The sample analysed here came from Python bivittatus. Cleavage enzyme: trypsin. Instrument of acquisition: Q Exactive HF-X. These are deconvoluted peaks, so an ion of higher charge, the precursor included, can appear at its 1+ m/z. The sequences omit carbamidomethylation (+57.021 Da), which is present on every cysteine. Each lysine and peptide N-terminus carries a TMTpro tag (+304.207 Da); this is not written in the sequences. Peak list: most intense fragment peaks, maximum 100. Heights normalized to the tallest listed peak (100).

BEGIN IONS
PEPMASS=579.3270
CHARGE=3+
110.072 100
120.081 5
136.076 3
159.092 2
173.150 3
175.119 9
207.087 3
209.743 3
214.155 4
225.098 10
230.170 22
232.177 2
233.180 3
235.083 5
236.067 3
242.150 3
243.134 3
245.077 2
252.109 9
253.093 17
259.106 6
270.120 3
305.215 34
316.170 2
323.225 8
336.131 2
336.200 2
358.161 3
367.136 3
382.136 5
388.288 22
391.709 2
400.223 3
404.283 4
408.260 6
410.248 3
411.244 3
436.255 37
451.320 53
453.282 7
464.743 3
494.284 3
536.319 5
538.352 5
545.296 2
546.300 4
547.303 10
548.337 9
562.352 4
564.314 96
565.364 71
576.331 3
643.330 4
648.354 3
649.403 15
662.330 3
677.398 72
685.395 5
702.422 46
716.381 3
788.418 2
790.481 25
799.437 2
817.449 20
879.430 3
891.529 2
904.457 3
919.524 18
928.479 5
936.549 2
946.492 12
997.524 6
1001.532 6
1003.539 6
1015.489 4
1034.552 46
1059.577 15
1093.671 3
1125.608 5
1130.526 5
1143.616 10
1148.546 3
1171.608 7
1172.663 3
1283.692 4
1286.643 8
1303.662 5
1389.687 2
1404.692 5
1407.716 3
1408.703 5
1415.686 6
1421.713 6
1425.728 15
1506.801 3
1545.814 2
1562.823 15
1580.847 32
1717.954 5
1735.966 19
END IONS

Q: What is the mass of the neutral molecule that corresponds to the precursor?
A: 1734.959 Da = 3 × (m/z − 1.00728).

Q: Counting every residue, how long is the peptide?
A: Length: 9 residues.

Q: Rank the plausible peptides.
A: MQILEDHNK
Probability: 0.99

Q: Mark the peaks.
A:
110.072	immonium H
214.155	internal-QI-CO
225.098	internal-DH-CO
242.150	internal-QI
243.134	internal-LE
245.077	internal-ED
252.109	internal-HN
253.093	internal-DH
305.215	tag ion
358.161	internal-LED
367.136	internal-DHN
382.136	internal-EDH
400.223	y_4-H2O²⁺
408.260	a_1
436.255	b_1
451.320	y_1
464.743	y_5-H2O²⁺
536.319	a_2
546.300	b_2-H2O
548.337	y_2-NH3
564.314	b_2
565.364	y_2
643.330	b_8²⁺
649.403	a_3
677.398	b_3
685.395	y_3-NH3
702.422	y_3
790.481	b_4
799.437	y_4-H2O
817.449	y_4
891.529	a_5
919.524	b_5
928.479	y_5-H2O
946.492	y_5
1034.552	b_6
1059.577	y_6
1143.616	a_7
1171.608	b_7
1172.663	y_7
1283.692	y_8-NH3
1735.966	precursor

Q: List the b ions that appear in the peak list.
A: b1, b2, b3, b4, b5, b6, b7 and b8.

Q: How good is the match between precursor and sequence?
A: Referenced to the computed m/z of 579.3267, the error is +0.5 ppm.